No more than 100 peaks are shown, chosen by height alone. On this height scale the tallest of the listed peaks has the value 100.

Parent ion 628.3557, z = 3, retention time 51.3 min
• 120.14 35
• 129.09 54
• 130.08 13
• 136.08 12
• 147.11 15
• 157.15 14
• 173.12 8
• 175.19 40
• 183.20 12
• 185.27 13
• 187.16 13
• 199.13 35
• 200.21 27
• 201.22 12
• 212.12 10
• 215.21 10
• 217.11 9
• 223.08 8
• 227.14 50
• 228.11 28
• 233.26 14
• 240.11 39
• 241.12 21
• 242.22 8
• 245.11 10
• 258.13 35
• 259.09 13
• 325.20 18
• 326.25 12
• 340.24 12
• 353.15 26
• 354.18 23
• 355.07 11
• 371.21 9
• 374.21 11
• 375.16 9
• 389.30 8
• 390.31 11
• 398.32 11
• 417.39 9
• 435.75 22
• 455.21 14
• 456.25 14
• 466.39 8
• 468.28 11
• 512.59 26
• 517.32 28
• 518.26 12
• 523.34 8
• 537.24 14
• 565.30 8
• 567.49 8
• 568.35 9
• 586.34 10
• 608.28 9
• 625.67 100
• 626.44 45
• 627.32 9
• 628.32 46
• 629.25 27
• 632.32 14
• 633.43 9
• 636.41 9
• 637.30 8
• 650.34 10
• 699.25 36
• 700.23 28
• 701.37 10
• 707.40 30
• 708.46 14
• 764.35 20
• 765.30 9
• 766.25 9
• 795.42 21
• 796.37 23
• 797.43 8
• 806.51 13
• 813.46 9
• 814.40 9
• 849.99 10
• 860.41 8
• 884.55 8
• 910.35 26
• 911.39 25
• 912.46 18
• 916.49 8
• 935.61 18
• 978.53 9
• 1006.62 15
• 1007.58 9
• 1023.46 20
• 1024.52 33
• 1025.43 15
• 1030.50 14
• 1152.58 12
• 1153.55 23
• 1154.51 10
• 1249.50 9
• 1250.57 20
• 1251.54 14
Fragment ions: 175.19 is y1 | 390.31 is y3 | 537.24 is y4 | 650.34 is y5 | 764.35 is y6 | 129.09 is b2++ | 353.15 is b3 | 523.34 is b5 | 636.41 is b6 | 707.40 is b7 | 806.51 is b8 | 935.61 is b9 | 468.28 is b9++ | 1006.62 is b10 | 245.11 is y2-NH3 | 632.32 is y5-H2O | 860.41 is y7-NH3 | 325.20 is a3 | 708.46 is b7 M+1 | 765.30 is y6 M+1 | 1007.58 is b10 M+1
Peptide candidates:
1. VRPGILAVEALNLM[Oxidation]QSR [very high]
Calculated monoisotopic mass: 1882.0459 Da
Backbone bonds with an ion: 13 of 16
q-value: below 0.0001
Organism: Escherichia coli
Precursor neutral mass: 1882.045 Da

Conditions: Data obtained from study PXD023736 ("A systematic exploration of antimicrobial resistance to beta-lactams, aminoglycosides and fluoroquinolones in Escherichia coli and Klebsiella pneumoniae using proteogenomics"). Sample organism: Escherichia coli. Experimental condition: material: cell pellet; medium: Mueller-Hinton II broth; time: overnight culture. The peptides result from digestion with trypsin. The measurements used Orbitrap Fusion Lumos as the mass spectrometer and HCD for fragmentation. Fragment masses are of low resolution, good to about 0.5 m/z.